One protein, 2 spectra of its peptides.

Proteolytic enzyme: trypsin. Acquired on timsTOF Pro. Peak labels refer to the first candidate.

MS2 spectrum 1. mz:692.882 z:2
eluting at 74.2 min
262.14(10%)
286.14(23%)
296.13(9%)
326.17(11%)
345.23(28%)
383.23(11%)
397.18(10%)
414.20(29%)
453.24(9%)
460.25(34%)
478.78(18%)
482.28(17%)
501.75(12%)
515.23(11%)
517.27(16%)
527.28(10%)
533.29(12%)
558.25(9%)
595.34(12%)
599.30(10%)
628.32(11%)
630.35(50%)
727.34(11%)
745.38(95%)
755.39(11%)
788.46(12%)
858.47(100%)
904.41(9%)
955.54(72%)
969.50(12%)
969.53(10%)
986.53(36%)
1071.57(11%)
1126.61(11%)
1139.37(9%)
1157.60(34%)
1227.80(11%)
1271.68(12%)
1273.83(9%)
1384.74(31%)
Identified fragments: y3 (345.23); y4 (460.25); y5 (517.27); y6 (630.35); y7 (745.38); y8 (858.47); y9 (986.53); y12 (1271.68); b3 (286.14); b5 (527.28); b7 (755.39); y9-NH3 (969.50); y11-NH3^2+ (599.30); parent (1384.74); int(GDLQ) (414.20)
Candidate sequences:
* IGDLQLDLGDGLR: 90%

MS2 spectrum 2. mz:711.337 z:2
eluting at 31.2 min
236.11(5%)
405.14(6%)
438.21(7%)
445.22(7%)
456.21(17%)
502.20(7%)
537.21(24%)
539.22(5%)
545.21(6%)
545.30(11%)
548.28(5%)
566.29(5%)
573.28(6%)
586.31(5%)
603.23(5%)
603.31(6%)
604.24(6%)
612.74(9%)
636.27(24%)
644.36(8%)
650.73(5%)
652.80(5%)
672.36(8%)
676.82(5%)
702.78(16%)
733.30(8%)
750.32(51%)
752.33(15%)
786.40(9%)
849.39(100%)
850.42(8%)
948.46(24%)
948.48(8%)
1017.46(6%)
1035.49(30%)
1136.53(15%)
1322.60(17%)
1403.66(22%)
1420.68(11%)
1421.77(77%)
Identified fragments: y4 (537.21); y5 (636.27); y6 (750.32); y7 (849.39); y8 (948.46); y9 (1035.49); y10 (1136.53); y12 (1322.60); b6 (573.28); b7 (672.36); b8 (786.40); y6-NH3 (733.30); y12-H2O^2+ (652.80); b5-H2O (456.21); a7 (644.36)
Candidate sequences:
* VGETSVVNVDC[+57.0215]SR: 99%

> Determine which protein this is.
Filamin B (flnbl, A0A8D0DGS8, Sander lucioperca).